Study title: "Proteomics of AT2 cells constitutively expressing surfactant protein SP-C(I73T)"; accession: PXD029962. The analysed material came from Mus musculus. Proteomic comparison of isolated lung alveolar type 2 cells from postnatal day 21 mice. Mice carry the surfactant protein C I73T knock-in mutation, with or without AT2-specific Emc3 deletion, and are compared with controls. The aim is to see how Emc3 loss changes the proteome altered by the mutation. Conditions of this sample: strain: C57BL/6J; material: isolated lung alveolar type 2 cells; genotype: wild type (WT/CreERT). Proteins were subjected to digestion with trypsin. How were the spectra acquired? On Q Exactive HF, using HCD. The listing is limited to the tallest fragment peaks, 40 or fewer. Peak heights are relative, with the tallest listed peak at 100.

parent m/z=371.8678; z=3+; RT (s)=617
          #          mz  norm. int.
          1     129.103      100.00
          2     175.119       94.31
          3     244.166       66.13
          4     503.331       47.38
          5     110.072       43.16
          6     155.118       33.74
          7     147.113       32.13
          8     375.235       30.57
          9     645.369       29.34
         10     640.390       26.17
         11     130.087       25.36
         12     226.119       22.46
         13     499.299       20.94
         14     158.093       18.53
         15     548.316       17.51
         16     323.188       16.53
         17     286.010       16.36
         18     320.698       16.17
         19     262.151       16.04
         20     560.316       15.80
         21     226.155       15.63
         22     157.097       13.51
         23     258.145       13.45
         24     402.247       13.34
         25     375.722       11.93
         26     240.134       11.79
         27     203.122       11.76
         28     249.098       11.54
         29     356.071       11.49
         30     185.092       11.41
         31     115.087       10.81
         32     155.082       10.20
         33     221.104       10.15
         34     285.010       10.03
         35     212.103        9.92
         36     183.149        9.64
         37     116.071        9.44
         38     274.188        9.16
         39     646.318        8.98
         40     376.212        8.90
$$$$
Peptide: VMDQHKLSR
Certainty: secure, 99%
Monoisotopic mass: 1112.5761 Da; Matched intensity: 36%; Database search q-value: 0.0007; From protein: Ezrin (Ezr, P26040); Location: 157-165; Stretches of unproven order: V1-Q4
Explained peaks: 175.119 is y1 +R | 262.151 is y2 +S | 375.235 is y3 +L | 503.331 is y4 +K | 640.390 is y5 +H | 320.698 is y5^2 | 158.093 is y1-17 | 375.722 is y6-18^2 | 376.212 is y6-17^2 | 203.122 is a2 | 110.072 is immonium H